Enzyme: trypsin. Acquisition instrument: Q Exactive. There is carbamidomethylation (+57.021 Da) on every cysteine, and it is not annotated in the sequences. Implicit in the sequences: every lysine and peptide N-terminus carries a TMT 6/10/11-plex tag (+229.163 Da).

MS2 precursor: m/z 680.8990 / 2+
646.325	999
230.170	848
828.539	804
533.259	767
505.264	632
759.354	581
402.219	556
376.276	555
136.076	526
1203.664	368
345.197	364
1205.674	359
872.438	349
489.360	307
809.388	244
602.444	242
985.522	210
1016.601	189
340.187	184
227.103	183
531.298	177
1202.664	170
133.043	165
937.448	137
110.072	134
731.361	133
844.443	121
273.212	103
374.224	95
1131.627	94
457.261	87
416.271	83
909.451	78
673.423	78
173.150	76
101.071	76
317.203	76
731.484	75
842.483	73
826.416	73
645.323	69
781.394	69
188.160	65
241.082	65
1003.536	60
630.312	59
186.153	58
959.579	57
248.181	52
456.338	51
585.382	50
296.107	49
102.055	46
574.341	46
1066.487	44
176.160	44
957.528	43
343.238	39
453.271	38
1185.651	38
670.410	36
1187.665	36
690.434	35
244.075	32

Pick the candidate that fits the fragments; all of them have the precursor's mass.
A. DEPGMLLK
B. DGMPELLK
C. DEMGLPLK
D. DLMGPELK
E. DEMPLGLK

It's B: DGMPELLK. b and y ion matches: 8 for A, 14 for B, 6 for C, 6 for D and 6 for E.

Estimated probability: 0.99
Peak assignments:
376.276: y1
489.360: y2
602.444: y3
731.484: y4
828.539: y5
959.579: y6
1016.601: y7
345.197: b1
402.219: b2
533.259: b3
630.312: b4
759.354: b5
872.438: b6
985.522: b7
317.203: a1
374.224: a2
505.264: a3
731.361: a5
844.443: a6
957.528: a7
227.103: internal-PE
340.187: internal-PEL
453.271: internal-PELL
102.055: imm(E)
230.170: tag ion